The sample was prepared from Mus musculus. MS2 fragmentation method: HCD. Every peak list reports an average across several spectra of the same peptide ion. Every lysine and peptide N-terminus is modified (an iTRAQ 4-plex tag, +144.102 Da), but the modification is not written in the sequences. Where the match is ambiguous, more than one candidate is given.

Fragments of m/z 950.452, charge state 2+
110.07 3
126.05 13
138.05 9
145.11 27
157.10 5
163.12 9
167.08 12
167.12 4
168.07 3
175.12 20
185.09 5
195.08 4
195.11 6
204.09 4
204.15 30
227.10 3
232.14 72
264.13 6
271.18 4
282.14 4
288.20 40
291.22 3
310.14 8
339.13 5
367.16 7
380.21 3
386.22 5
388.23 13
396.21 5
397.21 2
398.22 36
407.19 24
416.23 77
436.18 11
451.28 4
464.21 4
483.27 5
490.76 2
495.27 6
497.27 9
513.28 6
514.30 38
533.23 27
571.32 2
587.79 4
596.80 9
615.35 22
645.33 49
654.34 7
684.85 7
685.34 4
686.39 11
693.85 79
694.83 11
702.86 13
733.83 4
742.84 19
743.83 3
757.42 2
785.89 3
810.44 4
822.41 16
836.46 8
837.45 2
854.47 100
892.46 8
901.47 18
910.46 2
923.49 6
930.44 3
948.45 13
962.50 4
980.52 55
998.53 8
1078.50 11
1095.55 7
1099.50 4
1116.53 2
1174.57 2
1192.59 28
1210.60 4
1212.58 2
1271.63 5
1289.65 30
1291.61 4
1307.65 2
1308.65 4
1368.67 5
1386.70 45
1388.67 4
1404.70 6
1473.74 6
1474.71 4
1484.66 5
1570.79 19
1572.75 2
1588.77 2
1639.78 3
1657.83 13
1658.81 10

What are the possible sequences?
1. SPSPPPDGS[Phospho]PAATPEIR | 0.99

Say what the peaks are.
whole tag (145.11), int(PS-28) (157.10), int(PS-18) (167.08), int(PP-28) (167.12), y1 (175.12), int(PS) (185.09), int(PP) (195.11), a1 (204.15), int(PE) (227.10), b1 (232.14), int(PSP-18) (264.13), y2-17 (271.18), int(PSP) (282.14), y2 (288.20), int(PPD) (310.14), int(PPDG) (367.16), a3 (388.23), b3-18 (398.22), int(PPPD) (407.19), b3 (416.23), int(PPPDG) (464.21), y10-98^2 (490.76), b4-18 (495.27), y4-17 (497.27), b4 (513.28), y4 (514.30), y12-98^2 (596.80), y5 (615.35), y13-98^2 (645.33), y6 (686.39), y14-98^2 (693.85), y14-18^2 (733.83), y14^2 (742.84), y7 (757.42), y16-98^2 (785.89), b7 (822.41), y8-18 (836.46), y8-17 (837.45), y8 (854.47), precursor-98^2 (901.47), y9-98 (923.49), b9-98 (948.45), y10-98 (980.52), y10 (1078.50), y11-98 (1095.55), y12-98 (1192.59), y13-98 (1289.65), y14-98 (1386.70), y15-98 (1473.74), y16-98 (1570.79)

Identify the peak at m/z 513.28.
mz=513.28; ion=b4; description=the first 4 residues (SPSP), charge 1+

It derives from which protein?
Myc box-dependent-interacting protein 1 (Bin1, O08539), residues 296 to 312.

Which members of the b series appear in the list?
b1, b3, b4 and b7.